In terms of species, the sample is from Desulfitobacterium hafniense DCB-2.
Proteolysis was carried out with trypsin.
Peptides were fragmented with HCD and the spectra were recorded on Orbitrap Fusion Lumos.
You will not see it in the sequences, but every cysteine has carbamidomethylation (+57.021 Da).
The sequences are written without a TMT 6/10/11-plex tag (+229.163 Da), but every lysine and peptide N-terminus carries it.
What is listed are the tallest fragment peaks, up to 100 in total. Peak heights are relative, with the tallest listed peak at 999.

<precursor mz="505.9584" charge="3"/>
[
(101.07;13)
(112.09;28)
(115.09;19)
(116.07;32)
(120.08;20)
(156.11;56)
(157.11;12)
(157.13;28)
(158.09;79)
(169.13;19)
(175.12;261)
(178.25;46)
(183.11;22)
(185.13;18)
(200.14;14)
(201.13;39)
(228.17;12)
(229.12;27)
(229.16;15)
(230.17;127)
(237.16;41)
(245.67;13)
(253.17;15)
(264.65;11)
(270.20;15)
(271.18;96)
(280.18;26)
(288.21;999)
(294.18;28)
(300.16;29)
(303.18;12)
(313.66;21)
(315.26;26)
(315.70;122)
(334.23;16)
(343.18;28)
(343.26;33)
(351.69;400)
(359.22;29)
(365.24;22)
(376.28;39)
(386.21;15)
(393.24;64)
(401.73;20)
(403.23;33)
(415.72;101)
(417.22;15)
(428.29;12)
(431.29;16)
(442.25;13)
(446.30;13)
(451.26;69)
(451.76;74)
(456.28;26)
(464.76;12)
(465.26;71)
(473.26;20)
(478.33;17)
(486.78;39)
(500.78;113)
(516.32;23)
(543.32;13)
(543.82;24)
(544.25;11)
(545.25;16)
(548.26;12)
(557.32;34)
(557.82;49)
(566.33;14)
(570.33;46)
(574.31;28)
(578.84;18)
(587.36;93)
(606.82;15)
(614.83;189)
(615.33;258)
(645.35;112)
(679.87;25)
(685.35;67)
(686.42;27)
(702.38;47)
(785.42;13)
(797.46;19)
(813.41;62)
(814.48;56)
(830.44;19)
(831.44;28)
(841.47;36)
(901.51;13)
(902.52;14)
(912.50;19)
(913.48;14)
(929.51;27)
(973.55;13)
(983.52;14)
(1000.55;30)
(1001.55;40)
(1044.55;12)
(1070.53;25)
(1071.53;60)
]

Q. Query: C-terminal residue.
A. The residue is arginine (R).

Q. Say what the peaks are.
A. 175.12 = y1, 288.21 = y2, 403.23 = y3, 516.32 = y4, 686.42 = y6, 814.48 = y7, 237.16 = b2^2, 587.36 = b3, 294.18 = b3^2, 702.38 = b4, 351.69 = b4^2, 830.44 = b5, 415.72 = b5^2, 929.51 = b6, 465.26 = b6^2, 1000.55 = b7, 500.78 = b7^2, 557.32 = b8^2, 614.83 = b9^2, 157.11 = y1-H2O, 158.09 = y1-NH3, 270.20 = y2-H2O, 271.18 = y2-NH3, 386.21 = y3-NH3, 797.46 = y7-NH3, 456.28 = b2-NH3, 570.33 = b3-NH3, 685.35 = b4-NH3, 343.18 = b4-NH3^2, 813.41 = b5-NH3, 983.52 = b7-NH3, 901.51 = a6, 157.13 = AL-CO internal, 185.13 = AL internal, 201.13 = LD-CO internal, 229.12 = LD internal, 300.16 = ALD internal, 101.07 = imm(Q), 112.09 = imm(R-NH3), 230.17 = whole tag, 615.33 = b9^2 iso1, 902.52 = a6 iso1

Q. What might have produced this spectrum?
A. SRNDQVALDLR (almost certain)

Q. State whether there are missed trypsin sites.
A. No cut occurred after R2, so the count is 1.

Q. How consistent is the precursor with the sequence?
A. The calculated m/z equals 505.9529; accordingly, the error equals +10.9 ppm.

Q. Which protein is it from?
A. Argininosuccinate lyase (argH, B8FWX3), residues 107 to 117.